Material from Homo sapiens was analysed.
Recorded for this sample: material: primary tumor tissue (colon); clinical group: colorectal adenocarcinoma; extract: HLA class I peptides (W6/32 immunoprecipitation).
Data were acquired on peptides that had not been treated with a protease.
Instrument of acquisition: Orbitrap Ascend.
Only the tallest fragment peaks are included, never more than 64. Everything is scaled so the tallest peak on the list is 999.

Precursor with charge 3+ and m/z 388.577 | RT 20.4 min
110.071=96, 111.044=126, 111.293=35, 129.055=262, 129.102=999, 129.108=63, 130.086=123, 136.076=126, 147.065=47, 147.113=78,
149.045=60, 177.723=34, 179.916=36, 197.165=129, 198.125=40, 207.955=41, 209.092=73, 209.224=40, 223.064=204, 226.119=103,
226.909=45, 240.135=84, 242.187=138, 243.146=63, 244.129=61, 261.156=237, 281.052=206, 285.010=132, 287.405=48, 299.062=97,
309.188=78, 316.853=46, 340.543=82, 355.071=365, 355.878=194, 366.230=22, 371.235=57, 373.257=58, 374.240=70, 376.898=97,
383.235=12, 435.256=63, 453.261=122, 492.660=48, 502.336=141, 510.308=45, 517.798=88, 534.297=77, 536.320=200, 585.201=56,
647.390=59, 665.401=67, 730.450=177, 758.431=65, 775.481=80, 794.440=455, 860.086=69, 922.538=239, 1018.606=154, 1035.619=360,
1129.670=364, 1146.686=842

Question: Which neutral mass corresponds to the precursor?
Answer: The neutral mass is 1162.709 Da, from (m/z − 1.00728) × 3.

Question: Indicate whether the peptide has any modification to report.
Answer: Modifications to report: none.

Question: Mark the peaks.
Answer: 147.113 -> y1, 261.156 -> y2, 502.336 -> y4, 665.401 -> y5, 794.440 -> y6, 922.538 -> y7, 1035.619 -> y8, 242.187 -> b2, 775.481 -> b6, 129.102 -> y1-H2O, 130.086 -> y1-NH3, 243.146 -> y2-H2O, 244.129 -> y2-NH3, 453.261 -> y7-NH3 2+, 1018.606 -> y8-NH3, 534.297 -> int LKEY, 136.076 -> immonium Y

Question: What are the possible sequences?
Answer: {"KLKEYLKNK": "very high, 99%"}

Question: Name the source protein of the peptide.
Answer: Vacuolar protein sorting-associated protein 4B (VPS4B, O75351), residues 71 to 79.

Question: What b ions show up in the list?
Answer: b2 and b6.